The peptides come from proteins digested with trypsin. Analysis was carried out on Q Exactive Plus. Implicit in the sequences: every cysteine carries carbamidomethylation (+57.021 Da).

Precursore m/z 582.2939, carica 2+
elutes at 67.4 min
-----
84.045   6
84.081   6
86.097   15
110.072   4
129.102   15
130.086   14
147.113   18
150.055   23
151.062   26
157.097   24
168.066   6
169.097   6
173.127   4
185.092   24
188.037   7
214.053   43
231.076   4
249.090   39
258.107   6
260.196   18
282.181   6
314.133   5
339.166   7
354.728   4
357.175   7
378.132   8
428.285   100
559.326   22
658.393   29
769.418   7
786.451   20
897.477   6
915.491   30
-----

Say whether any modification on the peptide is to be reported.
Yes, the peptide carries oxidation on M2.

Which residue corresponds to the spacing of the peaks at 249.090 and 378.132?
The step is 129.042; glutamate (E) has residue mass 129.043 and matches it.

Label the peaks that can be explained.
y1 +K = 147.11, y2 +L = 260.20, y4 +PA = 428.29, y5 +M = 559.33, y6 +V = 658.39, y7 +Q = 786.45, y8 +E = 915.49, b2 +TM(ox) = 249.09, b3 +E = 378.13, y1-H2O = 129.10, y1-NH3 = 130.09, y7-NH3 = 769.42, y8-H2O = 897.48, b2-CH4SO = 185.09, b2-H2O = 231.08, b3-CH4SO = 314.13, PA internal = 169.10, EQ internal = 258.11, PAL internal = 282.18, EQV-H2O internal = 339.17, EQV internal = 357.18, E-H2O immonium = 84.05, K-NH3 immonium = 84.08, L/I immonium = 86.10

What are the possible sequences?
TM(ox)EQVMPALK
Probability correct: 99%
Other possibilities: none

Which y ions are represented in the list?
y1, y2, y4, y5, y6, y7 and y8.